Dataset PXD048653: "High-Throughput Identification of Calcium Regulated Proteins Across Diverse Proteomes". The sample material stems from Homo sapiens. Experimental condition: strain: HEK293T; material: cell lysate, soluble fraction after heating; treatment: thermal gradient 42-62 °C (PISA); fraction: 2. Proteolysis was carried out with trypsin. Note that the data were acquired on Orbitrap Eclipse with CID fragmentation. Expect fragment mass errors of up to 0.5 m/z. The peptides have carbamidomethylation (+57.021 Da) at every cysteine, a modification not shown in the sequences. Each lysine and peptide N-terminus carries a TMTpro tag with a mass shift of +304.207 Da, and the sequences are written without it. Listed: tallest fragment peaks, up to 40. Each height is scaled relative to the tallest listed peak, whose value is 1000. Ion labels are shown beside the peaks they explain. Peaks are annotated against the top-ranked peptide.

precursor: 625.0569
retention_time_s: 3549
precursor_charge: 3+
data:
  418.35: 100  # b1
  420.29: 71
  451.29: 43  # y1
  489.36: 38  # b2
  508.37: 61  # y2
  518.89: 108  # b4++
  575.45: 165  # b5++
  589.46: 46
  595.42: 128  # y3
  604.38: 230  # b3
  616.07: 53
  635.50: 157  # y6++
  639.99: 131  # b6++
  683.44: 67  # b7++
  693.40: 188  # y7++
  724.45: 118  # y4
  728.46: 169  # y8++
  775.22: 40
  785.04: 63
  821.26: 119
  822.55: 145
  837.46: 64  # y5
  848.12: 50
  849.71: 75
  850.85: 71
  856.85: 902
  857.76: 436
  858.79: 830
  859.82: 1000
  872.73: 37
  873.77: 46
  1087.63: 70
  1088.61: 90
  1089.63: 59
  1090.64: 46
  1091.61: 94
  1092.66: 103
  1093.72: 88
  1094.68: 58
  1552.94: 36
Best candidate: IADKIESGK, probability 0.99
Modifications: only the fixed ones; Chemical formula: C65[13C]21H148N14[15N]6O24; Calculated mass: 1872.1502 Da; Precursor mass error: -0.7 ppm; Bonds covered: 8 of 8; Protein: Phosphatidylinositol-3-phosphate phosphatase MTMR1 (MTMR1, Q13613); Neutral mass: 1872.149 Da